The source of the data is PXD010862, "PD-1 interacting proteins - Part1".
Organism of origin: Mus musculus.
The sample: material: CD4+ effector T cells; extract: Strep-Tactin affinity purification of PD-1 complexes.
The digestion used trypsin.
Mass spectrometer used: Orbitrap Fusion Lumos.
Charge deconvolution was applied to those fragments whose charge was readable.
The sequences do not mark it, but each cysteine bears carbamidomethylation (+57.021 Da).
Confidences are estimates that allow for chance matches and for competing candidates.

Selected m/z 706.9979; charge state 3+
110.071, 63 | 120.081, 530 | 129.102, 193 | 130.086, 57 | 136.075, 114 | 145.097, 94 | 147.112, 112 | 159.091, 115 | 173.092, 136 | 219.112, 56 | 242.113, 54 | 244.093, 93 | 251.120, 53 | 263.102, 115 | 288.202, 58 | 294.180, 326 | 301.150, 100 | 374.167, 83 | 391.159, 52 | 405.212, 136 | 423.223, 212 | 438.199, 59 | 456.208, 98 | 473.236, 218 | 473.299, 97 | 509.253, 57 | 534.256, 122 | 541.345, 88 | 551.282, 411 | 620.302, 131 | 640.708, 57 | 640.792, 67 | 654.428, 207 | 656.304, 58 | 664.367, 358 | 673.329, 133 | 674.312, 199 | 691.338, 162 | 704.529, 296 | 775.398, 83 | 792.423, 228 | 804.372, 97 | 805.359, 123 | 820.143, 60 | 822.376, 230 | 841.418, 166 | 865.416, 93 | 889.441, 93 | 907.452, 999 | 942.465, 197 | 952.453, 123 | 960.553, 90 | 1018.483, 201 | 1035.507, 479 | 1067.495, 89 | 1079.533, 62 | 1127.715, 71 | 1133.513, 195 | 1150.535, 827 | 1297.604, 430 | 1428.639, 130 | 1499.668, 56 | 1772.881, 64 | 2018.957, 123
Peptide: ATSNVFAMFDQS[Formyl]QIQEFK
Conf.: 90%
Mods: formylation on S12
Elemental formula: C94H139N23O31S
Mass error: -0.4 ppm
Intensity explained: 78%
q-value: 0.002
Order not shown by the fragments: A1-T2, S3-N4
Annotation: Imm-F = 120.081, y1-18 = 129.102, y1-17 = 130.086, a2 = 145.097, y1 = 147.112, b2 = 173.092, int(FA) = 219.112, b3-18 = 242.113, int(DQ) = 244.093, int(FD) = 263.102, y2 = 294.180, int(SNV) = 301.150, b4 = 374.167, int(FDQ) = 391.159, y3-18 = 405.212, y3 = 423.223, b5-17 = 456.208, b5 = 473.236, y8-18^2 = 509.253, y4-17 = 534.256, y4 = 551.282, b6 = 620.302, y10-17^2 = 640.792, y5 = 664.367, b7-18 = 673.329, b7-17 = 674.312, b7 = 691.338, y6-17 = 775.398, y6 = 792.423, b8-18 = 804.372, b8-17 = 805.359, b8 = 822.376, y7-18 = 889.441, y7 = 907.452, y8-17 = 1018.483, y8 = 1035.507, y9-17 = 1133.513, y9 = 1150.535, y10 = 1297.604, y11 = 1428.639, y12 = 1499.668